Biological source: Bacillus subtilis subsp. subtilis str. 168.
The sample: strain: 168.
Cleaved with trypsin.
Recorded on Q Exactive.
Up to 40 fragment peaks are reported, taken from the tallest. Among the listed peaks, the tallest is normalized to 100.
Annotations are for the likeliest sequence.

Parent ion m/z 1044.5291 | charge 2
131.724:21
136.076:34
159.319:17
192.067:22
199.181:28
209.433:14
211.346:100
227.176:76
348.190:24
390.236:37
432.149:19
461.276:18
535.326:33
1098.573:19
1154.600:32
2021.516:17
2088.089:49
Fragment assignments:
mz,ion
535.326,y4+
1154.600,y10+
227.176,b2+ +IL
390.236,b3+ +Y
461.276,b4+ +A
199.181,a2+
348.190,int(LYA)
136.076,imm Y
Sequence: ILYAMNDLGMTSDKPYKK
Estimated confidence: 0.90
Alternatives: none close
Chemical formula: C93H150N22O28S2; Monoisotopic mass: 2087.0431 Da; Precursor mass error: +0.2 ppm; Matched intensity: 50%; Backbone bonds with an ion: 5 of 17; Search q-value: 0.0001; Species: Bacillus subtilis; Neutral mass: 2087.044 Da; Order not fixed by the main ion series: M5-L8, G9-K14, P15-K18